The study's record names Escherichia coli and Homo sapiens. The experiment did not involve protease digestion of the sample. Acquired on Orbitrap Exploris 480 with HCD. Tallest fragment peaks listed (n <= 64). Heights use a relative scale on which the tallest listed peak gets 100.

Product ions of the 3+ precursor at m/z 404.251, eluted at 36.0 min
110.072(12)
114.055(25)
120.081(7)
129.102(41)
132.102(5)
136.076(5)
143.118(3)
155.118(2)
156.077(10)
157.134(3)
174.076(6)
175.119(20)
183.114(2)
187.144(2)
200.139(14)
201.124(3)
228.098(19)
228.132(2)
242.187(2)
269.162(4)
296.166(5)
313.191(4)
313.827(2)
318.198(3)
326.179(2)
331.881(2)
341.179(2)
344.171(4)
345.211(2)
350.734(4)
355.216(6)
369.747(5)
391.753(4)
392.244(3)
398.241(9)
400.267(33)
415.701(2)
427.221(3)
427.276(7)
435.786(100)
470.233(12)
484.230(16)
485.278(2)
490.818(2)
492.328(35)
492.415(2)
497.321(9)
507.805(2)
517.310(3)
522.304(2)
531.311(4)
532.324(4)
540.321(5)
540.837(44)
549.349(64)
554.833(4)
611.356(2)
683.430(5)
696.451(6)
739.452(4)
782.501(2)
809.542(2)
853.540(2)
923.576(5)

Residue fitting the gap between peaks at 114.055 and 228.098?
Observed difference: 114.043. Matching residue: asparagine (N). Residue mass: 114.043.

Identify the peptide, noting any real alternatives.
[Acetyl]-ANIAVQRIKR (prob. 99%)

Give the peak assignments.
114.06: b1
175.12: y1
200.14: y3-NH3 2+
228.10: b2
228.13: int(NI)
242.19: int(IK)
313.19: a3
341.18: b3
350.73: y5 2+
391.75: y6-NH3 2+
398.24: int(NIAV)
400.27: y6 2+
427.28: y7-NH3 2+
435.79: y7 2+
492.33: y8 2+
497.32: int(VQRI)
540.84: y9-NH3 2+
549.35: y9 2+
683.43: y5-NH3
782.50: y6-NH3
853.54: y7-NH3

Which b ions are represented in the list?
b1, b2 and b3.

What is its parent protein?
Ubiquitin-conjugating enzyme E2 K (UBE2K, P61086, Homo sapiens), residues 2 to 11.

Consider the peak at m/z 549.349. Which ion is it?
Peak at m/z 549.349, assigned y9 2+: the last 9 residues (NIAVQRIKR), charge 2+.

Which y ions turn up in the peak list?
y1, y5, y6, y7, y8 and y9.